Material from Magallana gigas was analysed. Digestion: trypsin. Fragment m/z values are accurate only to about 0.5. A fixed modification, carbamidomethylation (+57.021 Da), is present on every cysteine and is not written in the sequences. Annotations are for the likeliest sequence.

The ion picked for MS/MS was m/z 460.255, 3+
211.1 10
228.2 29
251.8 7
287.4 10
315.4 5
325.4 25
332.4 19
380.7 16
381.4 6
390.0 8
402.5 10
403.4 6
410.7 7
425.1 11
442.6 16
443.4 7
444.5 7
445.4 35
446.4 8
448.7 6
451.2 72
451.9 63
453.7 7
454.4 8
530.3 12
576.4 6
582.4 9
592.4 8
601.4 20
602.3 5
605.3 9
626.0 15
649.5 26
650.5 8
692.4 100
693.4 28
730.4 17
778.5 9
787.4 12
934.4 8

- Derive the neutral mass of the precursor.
  1377.743 Da, which is the difference m/z − 1.00728 multiplied by 3.

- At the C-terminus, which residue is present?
  Lysine, K.

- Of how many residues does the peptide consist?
  12 residues long.

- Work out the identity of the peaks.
  332.4 y3+; 445.4 y4+; 592.4 y5+; 649.5 y6+; 325.4 y6++; 778.5 y7+; 390.0 y7++; 425.1 y8++; 530.3 b4+; 601.4 b5+; 730.4 b6+; 787.4 b7+; 934.4 b8+; 454.4 precursor-H2O+++; 446.4 y4+ iso1; 602.3 b5+ iso1; 650.5 y6+ iso1

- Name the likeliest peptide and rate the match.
  MREIAEGFLGKK
Assignment confidence: confident, 99%

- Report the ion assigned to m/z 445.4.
  That peak, m/z 445.4, is y4+: the last 4 residues (LGKK), charge 1+.

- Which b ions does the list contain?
  b4, b5, b6, b7 and b8.